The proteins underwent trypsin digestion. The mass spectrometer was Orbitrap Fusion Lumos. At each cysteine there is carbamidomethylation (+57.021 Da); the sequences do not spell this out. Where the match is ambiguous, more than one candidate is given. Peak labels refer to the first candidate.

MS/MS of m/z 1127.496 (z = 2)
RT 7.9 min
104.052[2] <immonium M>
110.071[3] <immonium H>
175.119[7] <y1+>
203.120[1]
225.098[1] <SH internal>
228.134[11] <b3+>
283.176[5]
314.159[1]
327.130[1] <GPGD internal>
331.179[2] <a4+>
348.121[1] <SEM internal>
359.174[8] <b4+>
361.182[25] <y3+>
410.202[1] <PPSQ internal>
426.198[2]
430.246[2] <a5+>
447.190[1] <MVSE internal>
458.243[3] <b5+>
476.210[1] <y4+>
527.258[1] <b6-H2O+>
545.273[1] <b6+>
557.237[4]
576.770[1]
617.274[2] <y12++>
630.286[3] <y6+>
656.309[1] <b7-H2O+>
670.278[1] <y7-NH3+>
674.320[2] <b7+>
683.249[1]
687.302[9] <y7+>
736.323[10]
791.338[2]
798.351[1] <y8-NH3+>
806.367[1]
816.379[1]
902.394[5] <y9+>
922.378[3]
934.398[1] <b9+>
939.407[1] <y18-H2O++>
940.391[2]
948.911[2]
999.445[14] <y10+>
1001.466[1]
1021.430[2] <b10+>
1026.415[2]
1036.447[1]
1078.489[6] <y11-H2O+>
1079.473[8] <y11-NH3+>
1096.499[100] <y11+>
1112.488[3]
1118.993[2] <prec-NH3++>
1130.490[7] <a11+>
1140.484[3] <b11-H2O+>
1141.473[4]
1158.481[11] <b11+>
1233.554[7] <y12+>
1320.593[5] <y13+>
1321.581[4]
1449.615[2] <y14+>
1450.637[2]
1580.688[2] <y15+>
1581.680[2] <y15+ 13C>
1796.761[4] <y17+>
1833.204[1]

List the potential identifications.
GGLMVSEMESHPPSQGPGDGER
Confidence in the match: 0.99

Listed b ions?
b3, b4, b5, b6, b7, b9, b10 and b11.

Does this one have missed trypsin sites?
Count: 0.

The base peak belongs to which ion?
The ion y11+ gives the peak at m/z 1096.499; it corresponds to the last 11 residues (PPSQGPGDGER), charge 1+.